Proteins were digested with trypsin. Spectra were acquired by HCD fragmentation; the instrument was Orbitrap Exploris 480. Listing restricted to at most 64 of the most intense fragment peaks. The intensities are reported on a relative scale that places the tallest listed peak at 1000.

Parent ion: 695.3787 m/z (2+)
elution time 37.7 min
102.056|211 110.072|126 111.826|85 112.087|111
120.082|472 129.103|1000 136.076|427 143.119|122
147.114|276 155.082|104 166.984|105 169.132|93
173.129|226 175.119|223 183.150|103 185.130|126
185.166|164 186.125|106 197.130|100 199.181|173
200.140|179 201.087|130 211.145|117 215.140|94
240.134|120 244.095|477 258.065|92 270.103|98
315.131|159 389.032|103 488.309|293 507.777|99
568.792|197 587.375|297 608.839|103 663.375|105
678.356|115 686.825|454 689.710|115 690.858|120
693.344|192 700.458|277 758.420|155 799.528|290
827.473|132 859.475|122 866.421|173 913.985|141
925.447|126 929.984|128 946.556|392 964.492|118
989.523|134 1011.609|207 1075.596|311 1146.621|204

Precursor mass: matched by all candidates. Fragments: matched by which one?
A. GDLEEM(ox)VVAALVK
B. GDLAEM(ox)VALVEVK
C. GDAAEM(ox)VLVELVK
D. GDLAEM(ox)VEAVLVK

Answer: C
Ion types: b and y; matched: 1 for A, 2 for B, 9 for C and 1 for D.

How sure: 90%
Annotated peaks:
* 102.056 = E immonium
* 129.103 = y1-H2O
* 147.114 = y1
* 244.095 = b3
* 315.131 = b4
* 488.309 = y4
* 587.375 = y5
* 700.458 = y6
* 799.528 = y7
* 946.556 = y8
* 1011.609 = y9-CH4SO
* 1075.596 = y9